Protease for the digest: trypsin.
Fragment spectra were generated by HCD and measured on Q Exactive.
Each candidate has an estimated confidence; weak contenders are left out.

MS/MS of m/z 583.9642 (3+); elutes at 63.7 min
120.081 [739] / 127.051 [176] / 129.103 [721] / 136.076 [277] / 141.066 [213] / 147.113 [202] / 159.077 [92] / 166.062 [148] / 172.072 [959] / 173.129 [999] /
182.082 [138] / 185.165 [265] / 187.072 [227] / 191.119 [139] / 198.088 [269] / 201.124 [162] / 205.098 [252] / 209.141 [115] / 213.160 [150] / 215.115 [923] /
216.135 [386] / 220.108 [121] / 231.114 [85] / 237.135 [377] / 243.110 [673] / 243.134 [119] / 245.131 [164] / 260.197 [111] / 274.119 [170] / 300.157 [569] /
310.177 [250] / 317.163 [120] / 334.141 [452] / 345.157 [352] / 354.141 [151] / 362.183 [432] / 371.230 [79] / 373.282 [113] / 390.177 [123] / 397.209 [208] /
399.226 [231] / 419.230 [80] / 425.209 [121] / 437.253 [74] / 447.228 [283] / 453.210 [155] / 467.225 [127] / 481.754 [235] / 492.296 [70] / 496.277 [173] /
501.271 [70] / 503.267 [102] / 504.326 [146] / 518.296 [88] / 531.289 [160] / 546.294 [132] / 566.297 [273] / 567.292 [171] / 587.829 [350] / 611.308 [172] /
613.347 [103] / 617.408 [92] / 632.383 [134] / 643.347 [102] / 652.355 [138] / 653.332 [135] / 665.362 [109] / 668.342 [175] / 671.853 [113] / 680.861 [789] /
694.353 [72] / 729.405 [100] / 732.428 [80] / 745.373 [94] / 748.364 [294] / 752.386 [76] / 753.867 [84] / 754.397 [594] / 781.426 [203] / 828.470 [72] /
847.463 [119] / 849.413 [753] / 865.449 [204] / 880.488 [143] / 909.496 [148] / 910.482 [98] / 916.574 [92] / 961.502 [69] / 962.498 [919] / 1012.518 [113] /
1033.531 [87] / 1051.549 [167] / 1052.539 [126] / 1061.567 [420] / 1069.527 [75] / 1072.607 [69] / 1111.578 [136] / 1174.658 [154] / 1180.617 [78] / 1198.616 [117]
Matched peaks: 182.082 is y1 | 310.177 is y2 | 397.209 is y3 | 496.277 is y4 | 611.308 is y5 | 748.364 is y6 | 849.413 is y7 | 425.209 is y7++ | 962.498 is y8 | 481.754 is y8++ | 1061.567 is y9 | 531.289 is y9++ | 1174.658 is y10 | 587.829 is y10++ | 652.355 is y11++ | 680.861 is y12++ | 754.397 is y13++ | 172.072 is b3 | 243.110 is b4 | 390.177 is b5 | 643.347 is y11-H2O++ | 671.853 is y12-H2O++ | 668.342 is b14-H2O++ | 215.115 is a4 | 362.183 is a5 | 300.157 is internal-GEL | 334.141 is internal-FGE | 354.141 is internal-THD | 399.226 is internal-GELV | 447.228 is internal-FGEL | 453.210 is internal-THDV | 467.225 is internal-ITHD | 120.081 is immonium F | 136.076 is immonium Y
Shortlist:
  GGGAFGELVITHDVSKY (prob. 0.99)
Formula: C79H120N20O25 | Precursor mass error: -1.5 ppm | Cleavages seen: 14 of 16